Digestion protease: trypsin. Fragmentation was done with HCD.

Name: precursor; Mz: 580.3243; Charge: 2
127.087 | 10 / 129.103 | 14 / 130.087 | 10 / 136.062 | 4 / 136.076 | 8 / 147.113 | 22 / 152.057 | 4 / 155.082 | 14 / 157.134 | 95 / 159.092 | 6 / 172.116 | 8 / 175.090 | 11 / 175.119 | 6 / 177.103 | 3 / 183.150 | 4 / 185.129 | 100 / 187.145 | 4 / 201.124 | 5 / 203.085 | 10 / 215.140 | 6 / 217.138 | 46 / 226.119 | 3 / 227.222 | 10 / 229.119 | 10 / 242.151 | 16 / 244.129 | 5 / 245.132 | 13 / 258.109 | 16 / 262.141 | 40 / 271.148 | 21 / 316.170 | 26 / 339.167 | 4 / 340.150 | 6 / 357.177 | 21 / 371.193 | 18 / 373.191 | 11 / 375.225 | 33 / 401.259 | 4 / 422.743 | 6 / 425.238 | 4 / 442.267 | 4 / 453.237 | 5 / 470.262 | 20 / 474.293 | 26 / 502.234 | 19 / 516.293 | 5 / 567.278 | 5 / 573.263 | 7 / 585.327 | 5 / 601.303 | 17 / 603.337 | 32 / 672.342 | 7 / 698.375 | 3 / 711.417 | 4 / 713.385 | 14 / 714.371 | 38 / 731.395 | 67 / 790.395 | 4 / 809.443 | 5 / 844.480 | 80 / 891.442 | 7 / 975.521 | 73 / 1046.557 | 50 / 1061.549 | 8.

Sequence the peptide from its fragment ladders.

Precursor at m/z 580.3243 and 2+, hence neutral mass 1158.634 Da.

y ladder from the C-terminus, baseline water + proton = 19.018:
y1 147.113: +128.095 = K
y2 262.141: +115.028 = D
y3 375.225: +113.084 = L/I
y4 474.293: +99.068 = V
y5 603.337: +129.044 = E
y6 731.395: +128.058 = Q
y7 844.480: +113.085 = L/I
y8 975.521: +131.041 = M
y9 1046.557: +71.036 = A
Between the last y ion and the whole peptide (MH+): 113.08 = L/I

b ladder (N-terminus first), start = proton (1.007):
b2 185.129: +184.122 = perhaps A + L/I (order unknown)
b3 316.170: +131.041 = M

Sequence matched: LAMLQEVIDK (theoretical mass 1158.632 Da). The steps do not tell L from I, so the letters chosen there are not shown by the ladders.

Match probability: 99%
Peak assignments:
  129.103 y1-H2O
  130.087 y1-NH3
  147.113 y1
  157.134 a2
  175.090 int AM-CO
  185.129 b2
  201.124 int EV-CO
  203.085 int AM
  217.138 int ML-CO
  229.119 int EV
  242.151 int LQ
  244.129 y2-H2O
  245.132 int ML
  258.109 int QE
  262.141 y2
  316.170 b3
  339.167 int QEV-H2O
  357.177 int QEV
  371.193 int LQE
  373.191 int MLQ
  375.225 y3
  422.743 y7^2
  470.262 int LQEV
  474.293 y4
  502.234 int MLQE
  585.327 y5-H2O
  603.337 y5
  713.385 y6-H2O
  714.371 y6-NH3
  731.395 y6
  844.480 y7
  975.521 y8
  1046.557 y9